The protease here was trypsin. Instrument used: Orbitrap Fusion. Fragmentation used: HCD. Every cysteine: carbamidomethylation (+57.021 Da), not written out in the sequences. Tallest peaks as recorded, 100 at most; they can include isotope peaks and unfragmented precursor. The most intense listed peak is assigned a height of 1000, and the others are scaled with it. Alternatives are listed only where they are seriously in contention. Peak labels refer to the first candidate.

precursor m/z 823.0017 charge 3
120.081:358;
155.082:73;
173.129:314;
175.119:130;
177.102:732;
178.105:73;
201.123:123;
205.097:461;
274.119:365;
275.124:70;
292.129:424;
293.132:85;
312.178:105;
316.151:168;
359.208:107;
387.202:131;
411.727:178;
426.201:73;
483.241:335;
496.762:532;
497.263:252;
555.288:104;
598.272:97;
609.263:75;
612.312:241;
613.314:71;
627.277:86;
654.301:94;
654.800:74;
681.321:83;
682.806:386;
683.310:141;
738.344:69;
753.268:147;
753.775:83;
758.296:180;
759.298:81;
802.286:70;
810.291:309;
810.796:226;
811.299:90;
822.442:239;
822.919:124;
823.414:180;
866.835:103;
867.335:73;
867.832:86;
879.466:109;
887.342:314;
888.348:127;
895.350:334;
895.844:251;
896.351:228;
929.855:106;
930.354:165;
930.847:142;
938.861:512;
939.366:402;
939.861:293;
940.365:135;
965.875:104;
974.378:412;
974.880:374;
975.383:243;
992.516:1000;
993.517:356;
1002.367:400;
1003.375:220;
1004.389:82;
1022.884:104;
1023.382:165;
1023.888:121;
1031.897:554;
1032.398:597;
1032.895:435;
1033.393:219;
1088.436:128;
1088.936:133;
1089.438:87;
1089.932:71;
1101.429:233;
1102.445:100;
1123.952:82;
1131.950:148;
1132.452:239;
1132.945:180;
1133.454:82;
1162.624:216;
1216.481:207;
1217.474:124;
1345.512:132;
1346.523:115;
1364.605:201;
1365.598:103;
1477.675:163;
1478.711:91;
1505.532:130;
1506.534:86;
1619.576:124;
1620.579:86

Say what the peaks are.
175.119 y1
312.178 y2
483.241 y4
598.272 y5
758.296 y6
887.342 y7
1002.367 y8
1101.429 y9
1216.481 y10
1345.512 y11
1505.532 y12
753.268 y12 2+
1619.576 y13
810.291 y13 2+
866.835 y14 2+
895.350 y15 2+
938.861 y16 2+
974.378 y17 2+
1031.897 y18 2+
1088.436 y19 2+
1131.950 y20 2+
205.097 b2
292.129 b3
929.855 y16-H2O 2+
930.354 y16-NH3 2+
965.875 y17-NH3 2+
1022.884 y18-H2O 2+
1023.382 y18-NH3 2+
274.119 b3-H2O
387.202 b4-H2O
177.102 a2
173.129 int(SL-CO)
201.123 int(SL)
316.151 int(SLD)
120.081 immonium F
178.105 a2 isotope
275.124 b3-H2O isotope
293.132 b3 isotope
753.775 y12 2+ isotope
759.298 y6 isotope
810.796 y13 2+ isotope
811.299 y13 2+ 2nd isotope
867.335 y14 2+ isotope
867.832 y14 2+ 2nd isotope
888.348 y7 isotope
895.844 y15 2+ isotope
896.351 y15 2+ 2nd isotope
930.847 y16-NH3 2+ isotope
939.366 y16 2+ isotope
939.861 y16 2+ 2nd isotope
940.365 y16 2+ 3rd isotope
974.880 y17 2+ isotope
975.383 y17 2+ 2nd isotope
1003.375 y8 isotope
1023.888 y18-NH3 2+ isotope
1032.398 y18 2+ isotope
1032.895 y18 2+ 2nd isotope
1033.393 y18 2+ 3rd isotope
1088.936 y19 2+ isotope
1089.438 y19 2+ 2nd isotope
1089.932 y19 2+ 3rd isotope
1132.452 y20 2+ isotope
1132.945 y20 2+ 2nd isotope
1133.454 y20 2+ 3rd isotope
1217.474 y10 isotope
1346.523 y11 isotope
1506.534 y12 isotope
1620.579 y13 isotope

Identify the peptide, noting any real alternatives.
GFSLDASGLNCEDVDECDGNHR (confidence 0.99)

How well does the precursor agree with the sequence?
The m/z should be 823.0010 in theory, so the error is +0.8 ppm.

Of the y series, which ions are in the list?
y1, y2, y4, y5, y6, y7, y8, y9, y10, y11, y12, y13, y14, y15, y16, y17, y18, y19 and y20.